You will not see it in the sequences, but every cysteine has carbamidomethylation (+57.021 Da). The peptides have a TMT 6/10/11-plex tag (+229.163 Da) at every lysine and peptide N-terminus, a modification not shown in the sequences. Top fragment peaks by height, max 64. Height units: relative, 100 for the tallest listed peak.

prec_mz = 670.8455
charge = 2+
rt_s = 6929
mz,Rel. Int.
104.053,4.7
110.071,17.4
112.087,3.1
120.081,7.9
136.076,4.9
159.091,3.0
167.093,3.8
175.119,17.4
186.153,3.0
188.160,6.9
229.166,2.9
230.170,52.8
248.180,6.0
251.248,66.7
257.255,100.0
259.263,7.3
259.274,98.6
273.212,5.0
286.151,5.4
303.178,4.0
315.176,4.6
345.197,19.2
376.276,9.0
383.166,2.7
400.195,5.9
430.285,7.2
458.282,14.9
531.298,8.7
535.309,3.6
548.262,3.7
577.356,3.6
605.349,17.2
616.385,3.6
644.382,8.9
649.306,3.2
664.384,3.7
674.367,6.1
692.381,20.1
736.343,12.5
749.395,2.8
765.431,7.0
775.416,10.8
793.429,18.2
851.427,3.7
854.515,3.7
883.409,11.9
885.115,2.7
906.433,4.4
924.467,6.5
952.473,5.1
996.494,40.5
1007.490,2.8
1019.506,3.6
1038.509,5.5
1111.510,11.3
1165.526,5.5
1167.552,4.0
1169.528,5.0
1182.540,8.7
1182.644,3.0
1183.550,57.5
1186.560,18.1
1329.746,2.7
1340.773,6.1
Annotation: 104.053 is Imm-M, 112.087 is Imm-R-NH3, 120.081 is Imm-F, 175.119 is y(1), 230.170 is intact tag, 286.151 is y(2)-NH3, 303.178 is y(2), 345.197 is b(1), 400.195 is y(3)-NH3, 430.285 is a(2), 458.282 is b(2), 548.262 is y(4), 577.356 is a(3), 605.349 is b(3), 649.306 is y(5), 664.384 is a(4), 674.367 is b(4)-H2O, 692.381 is b(4), 736.343 is y(6), 765.431 is a(5), 775.416 is b(5)-H2O, 793.429 is b(5), 883.409 is y(7), 924.467 is b(6), 996.494 is y(8), 1038.509 is b(7)
Likeliest peptide: DLFSTMNQR (0.99)
Chemical formula: C54[13C]4H94N15[15N]O18S | Explained intensity: 38% | Cleavages seen: 8 of 8 | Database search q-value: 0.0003 | Source protein: Amine oxidase (MGAL_10B022250, A0A8B6CEB9) | Residues: 308-316 | Taxon: Mytilus galloprovincialis | Order taken from the database: none

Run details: Organism of origin: Mytilus galloprovincialis. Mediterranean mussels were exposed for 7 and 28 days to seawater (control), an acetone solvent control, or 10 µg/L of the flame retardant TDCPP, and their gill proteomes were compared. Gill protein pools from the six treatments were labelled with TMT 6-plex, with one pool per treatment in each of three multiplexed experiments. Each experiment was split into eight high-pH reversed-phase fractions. Sample details: run type: fraction series; material: gills; mixed conditions: control, solvent control (acetone) and TDCPP 10 µg/L at 7 and 28 days; extract: high pH reversed-phase peptide fraction; fraction: fraction 6. Proteins were cut into peptides with trypsin. MS/MS acquired on LTQ Orbitrap Elite.